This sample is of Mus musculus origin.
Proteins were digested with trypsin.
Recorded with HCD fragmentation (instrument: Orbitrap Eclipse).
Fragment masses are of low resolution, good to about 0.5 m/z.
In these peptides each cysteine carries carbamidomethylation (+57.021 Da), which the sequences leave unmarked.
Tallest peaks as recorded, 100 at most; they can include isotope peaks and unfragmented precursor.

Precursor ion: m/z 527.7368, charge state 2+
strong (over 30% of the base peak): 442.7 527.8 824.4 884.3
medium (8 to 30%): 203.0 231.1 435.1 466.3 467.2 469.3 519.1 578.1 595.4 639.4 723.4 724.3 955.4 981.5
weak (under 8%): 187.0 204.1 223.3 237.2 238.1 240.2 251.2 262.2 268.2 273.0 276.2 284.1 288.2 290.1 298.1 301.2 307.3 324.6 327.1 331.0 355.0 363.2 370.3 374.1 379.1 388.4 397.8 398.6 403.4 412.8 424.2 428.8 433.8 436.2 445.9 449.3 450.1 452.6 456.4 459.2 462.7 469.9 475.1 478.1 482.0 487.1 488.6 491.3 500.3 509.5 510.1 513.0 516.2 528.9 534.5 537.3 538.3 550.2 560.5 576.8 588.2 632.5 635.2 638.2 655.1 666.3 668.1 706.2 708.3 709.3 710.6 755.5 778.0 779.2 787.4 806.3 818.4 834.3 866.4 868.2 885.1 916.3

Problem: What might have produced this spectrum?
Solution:
  VMTGETCTR: 99%

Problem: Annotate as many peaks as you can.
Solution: 824.4: y7; 203.0: a2; 519.1: parent-18(2+); 955.4: y8; 723.4: y6; 231.1: b2; 537.3: y4; 666.3: y5; 276.2: y2; 500.3: b5-18

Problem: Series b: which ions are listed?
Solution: b2.

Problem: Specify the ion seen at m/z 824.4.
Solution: The m/z 824.4 peak is y7, meaning the last 7 residues (TGETCTR), charge 1+.